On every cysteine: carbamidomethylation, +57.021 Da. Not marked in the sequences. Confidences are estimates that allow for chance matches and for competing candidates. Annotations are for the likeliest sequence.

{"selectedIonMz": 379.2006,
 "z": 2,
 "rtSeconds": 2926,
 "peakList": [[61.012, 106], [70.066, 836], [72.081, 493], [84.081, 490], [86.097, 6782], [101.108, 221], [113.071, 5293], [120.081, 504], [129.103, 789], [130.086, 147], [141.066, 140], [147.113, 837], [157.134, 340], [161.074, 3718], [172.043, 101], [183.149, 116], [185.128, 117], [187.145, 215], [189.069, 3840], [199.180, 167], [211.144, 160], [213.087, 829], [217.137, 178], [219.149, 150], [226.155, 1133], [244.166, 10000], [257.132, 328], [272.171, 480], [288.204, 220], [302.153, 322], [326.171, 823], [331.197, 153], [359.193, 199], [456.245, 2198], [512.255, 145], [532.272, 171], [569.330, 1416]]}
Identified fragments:
ion	m/z
y1	147.11
y2	244.17
y3	359.19
y4	456.25
y5	569.33
b2	189.07
b3	302.15
y1-H2O	129.10
y1-NH3	130.09
y2-H2O	226.16
a2	161.07
int(LP-CO)	183.15
int(LP)	211.14
int(PD)	213.09
int(LPD)	326.17
Imm-P	70.07
Imm-K-NH3	84.08
Imm-L/I	86.10
Imm-K	101.11
Putative peptide: GMLPDPK
ID confidence: very strong
Modifications: none | Monoisotopic mass: 756.3840 Da | Mass error: +3.5 ppm | Explained intensity: 79% | Cleavages seen: 5 of 6 | Observed mass: 756.387 Da

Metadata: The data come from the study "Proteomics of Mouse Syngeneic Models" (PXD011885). Source organism: Mus musculus. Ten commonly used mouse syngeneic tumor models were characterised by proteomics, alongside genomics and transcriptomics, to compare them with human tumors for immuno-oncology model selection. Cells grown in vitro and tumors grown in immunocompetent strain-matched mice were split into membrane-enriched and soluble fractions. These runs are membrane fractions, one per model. Sample conditions: strain: EMT6; tumor type: breast cancer; extract: membrane-enriched fraction. The protein sample was treated with trypsin for digestion. Fragmentation: HCD; instrument: Q Exactive.